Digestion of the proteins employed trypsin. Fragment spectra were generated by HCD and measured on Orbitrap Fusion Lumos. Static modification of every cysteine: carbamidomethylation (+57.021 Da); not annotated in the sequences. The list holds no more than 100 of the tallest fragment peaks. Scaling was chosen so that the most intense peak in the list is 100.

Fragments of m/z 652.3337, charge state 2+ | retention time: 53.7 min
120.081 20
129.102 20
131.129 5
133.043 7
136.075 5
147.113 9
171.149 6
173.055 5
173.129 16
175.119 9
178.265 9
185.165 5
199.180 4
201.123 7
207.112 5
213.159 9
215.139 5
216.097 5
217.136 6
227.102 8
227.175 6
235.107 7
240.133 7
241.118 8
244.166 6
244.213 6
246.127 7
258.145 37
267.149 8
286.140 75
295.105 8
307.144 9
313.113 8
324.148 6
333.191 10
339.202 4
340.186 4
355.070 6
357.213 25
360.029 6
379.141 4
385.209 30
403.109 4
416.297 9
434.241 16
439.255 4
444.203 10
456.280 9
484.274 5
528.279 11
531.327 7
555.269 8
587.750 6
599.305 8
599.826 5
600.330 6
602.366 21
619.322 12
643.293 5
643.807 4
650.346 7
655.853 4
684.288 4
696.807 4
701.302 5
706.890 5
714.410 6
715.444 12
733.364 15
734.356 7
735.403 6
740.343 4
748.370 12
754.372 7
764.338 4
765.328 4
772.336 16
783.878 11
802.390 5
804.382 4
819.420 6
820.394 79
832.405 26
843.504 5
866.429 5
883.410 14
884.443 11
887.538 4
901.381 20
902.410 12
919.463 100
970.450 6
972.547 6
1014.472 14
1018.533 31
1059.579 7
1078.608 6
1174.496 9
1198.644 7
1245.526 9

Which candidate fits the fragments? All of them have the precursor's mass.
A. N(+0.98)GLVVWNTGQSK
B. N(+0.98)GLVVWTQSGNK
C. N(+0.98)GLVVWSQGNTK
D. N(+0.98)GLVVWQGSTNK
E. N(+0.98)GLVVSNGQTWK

N(+0.98)GLVVSNGQTWK, choice E. Matched b and y fragment ions: 8 for A, 8 for B, 8 for C, 8 for D and 12 for E.

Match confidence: confident, 98%
Ions assigned: 129.102 is y1-H2O+; 147.113 is y1+; 173.055 is b2+; 258.145 is a3+; 286.140 is b3+; 333.191 is y2+; 357.213 is a4+; 385.209 is b4+; 434.241 is y3+; 456.280 is a5+; 484.274 is b5+; 619.322 is y5+; 733.364 is y6+; 802.390 is y7-H2O+; 820.394 is y7+; 919.463 is y8+; 1018.533 is y9+